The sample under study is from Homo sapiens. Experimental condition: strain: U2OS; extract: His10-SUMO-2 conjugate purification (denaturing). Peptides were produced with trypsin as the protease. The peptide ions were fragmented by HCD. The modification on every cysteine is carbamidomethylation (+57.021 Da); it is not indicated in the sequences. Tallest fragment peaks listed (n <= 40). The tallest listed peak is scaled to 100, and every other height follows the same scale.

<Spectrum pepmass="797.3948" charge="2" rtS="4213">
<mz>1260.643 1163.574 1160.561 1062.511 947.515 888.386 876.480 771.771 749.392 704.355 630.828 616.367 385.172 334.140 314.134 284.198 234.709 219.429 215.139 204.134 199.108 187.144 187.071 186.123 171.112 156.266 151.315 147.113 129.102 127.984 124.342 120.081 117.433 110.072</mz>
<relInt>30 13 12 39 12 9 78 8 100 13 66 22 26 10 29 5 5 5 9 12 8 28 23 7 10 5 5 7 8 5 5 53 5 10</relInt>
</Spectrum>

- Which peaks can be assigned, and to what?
  * 147.113 = y1+ +K
* 204.134 = y2+ +G
* 616.367 = y6+
* 876.480 = y8+ +PY
* 947.515 = y9+ +A
* 1163.574 = y11+ +TD
* 1260.643 = y12+ +P
* 630.828 = y12++
* 704.355 = y13++ +F
* 187.071 = b2+ +EG
* 334.140 = b3+ +F
* 129.102 = y1-H2O+
* 186.123 = y2-H2O+
* 171.112 = LG internal
* 187.144 = TL-CO internal
* 199.108 = PT internal
* 215.139 = TL internal
* 314.134 = PTD internal
* 385.172 = PTDA internal
* 120.081 = imm F

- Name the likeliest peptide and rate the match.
    EGFPTDAPYPTTLGK 99%

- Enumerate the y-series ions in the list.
  y1, y2, y6, y8, y9, y11, y12 and y13.

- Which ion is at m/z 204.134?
  The peak at m/z 204.134 is the ion y2+, which here means the last 2 residues (GK), charge 1+.

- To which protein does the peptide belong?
  Zinc finger protein 8 (ZNF8, P17098), residues 125 to 139.